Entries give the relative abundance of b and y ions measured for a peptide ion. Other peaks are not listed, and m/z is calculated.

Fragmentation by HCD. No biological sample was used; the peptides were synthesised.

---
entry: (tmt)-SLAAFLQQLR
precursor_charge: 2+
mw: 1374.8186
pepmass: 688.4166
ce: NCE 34
mz_array: [175.119,288.203,317.202,416.262,430.286,501.323,544.320,572.361,657.404,719.429,804.473,832.513,875.510,946.547,960.572,1059.631,1088.630,1201.714]
intensity_array: [709,100,589,130,480,509,100,609,210,999,300,579,410,579,360,420,260,180]
label: ["y1","y2","b1","y3","b2","b3","y4","b4","y5","b5","y6","b6","y7","y8","b7","y9","b8","b9"]

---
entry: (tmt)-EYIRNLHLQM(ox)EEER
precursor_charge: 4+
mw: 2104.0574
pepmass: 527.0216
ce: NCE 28
mz_array: [175.119,304.162,355.145,359.213,385.887,396.234,419.174,423.582,433.204,453.256,466.268,475.716,509.798,515.280,522.276,544.245,558.294,562.247,578.327,601.308,634.869,644.323,698.899,709.282,837.341]
intensity_array: [104,182,26,26,143,13,65,78,65,26,376,117,143,130,65,26,104,143,999,130,260,26,65,156,39]
label: ["y1","y2","y5 2+","b1","b7 3+","b4 2+","y6 2+","b8 3+","y3","b5 2+","b9 3+","y7 2+","b6 2+","b10 3+","b2","y8 2+","b11 3+","y4","b7 2+","b12 3+","b8 2+","b13 3+","b9 2+","y5","y6"]

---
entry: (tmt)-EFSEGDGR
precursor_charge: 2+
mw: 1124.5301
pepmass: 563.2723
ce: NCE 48
mz_array: [175.119,232.140,347.167,359.213,404.189,506.281,533.231,593.313,620.263,722.356,767.332,779.377,894.404]
intensity_array: [180,999,10,280,90,120,10,90,30,40,60,40,50]
label: ["y1","y2","y3","b1","y4","b2","y5","b3","y6","b4","y7","b5","b6"]